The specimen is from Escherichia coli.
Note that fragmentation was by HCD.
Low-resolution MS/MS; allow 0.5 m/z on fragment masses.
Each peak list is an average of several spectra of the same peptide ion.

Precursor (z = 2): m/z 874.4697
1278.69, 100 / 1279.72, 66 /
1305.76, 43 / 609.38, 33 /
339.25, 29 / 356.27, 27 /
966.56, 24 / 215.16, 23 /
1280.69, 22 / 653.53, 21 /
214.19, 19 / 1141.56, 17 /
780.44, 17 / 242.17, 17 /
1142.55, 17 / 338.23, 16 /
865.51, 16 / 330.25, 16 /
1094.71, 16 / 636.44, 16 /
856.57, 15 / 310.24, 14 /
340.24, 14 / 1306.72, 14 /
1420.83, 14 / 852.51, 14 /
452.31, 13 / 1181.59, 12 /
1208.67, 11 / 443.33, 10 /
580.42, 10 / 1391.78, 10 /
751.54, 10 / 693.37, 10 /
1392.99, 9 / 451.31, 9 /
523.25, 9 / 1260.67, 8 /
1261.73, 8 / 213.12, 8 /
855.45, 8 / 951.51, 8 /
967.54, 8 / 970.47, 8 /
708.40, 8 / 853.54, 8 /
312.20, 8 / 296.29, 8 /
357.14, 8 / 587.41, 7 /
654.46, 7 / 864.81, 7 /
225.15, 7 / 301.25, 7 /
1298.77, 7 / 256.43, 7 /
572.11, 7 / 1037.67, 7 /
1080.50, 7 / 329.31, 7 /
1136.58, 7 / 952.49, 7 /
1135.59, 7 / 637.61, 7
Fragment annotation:
- y7, 780.44
- y8 +W, 966.56
- y10 +GA, 1094.71
- y11 +N, 1208.67
- y12 +P, 1305.76
- y12++, 653.53
- y13 +D, 1420.83
- b2 +IT, 215.16
- b4 +LD, 443.33
- y2-H2O, 242.17
- b3-H2O, 310.24
- b6-H2O, 636.44
- b9-NH3, 951.51
- a12, 1260.67
- b7-H2O or y6, 693.37
- precursor-H2O++, 865.51
- b6-H2O M+1, 637.61
- y8 M+1, 967.54
- y12 M+1, 1306.72
Top hit: ITLDPNGAWSL[Label:13C(6)]NEAIK
Confidence: very strong
Competing matches: none found
Mods: a heavy SILAC label on L11
Monoisotopic mass: 1746.9248 Da
Bond coverage: 7 of 15